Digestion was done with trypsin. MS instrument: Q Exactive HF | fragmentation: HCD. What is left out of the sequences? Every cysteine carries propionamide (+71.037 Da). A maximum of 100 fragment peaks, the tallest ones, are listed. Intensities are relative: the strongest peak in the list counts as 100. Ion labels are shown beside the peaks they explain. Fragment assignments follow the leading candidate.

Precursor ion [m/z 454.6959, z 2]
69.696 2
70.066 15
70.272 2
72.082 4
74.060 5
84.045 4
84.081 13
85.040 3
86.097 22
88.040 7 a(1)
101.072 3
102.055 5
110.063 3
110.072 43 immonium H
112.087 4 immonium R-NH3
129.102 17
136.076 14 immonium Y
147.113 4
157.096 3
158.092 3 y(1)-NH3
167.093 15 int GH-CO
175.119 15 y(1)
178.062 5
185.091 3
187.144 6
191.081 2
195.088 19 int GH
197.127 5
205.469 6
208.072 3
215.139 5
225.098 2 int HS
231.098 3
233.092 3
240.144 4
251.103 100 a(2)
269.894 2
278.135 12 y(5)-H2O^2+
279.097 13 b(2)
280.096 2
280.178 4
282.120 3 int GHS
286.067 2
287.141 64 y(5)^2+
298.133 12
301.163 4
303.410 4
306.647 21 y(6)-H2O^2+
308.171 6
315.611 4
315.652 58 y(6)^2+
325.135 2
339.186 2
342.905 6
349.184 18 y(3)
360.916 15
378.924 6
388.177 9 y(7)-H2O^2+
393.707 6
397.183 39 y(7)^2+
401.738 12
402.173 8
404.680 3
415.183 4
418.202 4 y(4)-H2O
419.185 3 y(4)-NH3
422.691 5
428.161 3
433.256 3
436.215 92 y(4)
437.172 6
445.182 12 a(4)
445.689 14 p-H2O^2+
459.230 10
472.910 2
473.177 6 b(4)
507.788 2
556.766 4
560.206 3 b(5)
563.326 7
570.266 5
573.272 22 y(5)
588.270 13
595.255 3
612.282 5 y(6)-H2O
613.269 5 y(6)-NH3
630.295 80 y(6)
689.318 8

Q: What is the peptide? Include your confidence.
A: DYGHSSSR (prob. 0.99)

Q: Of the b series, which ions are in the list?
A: b2, b4 and b5.

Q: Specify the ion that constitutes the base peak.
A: At m/z 251.103: a(2), corresponding to the first 2 residues (DY), charge 1+, minus CO.

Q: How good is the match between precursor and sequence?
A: The calculated m/z is 454.6965, so the error is -1.3 ppm.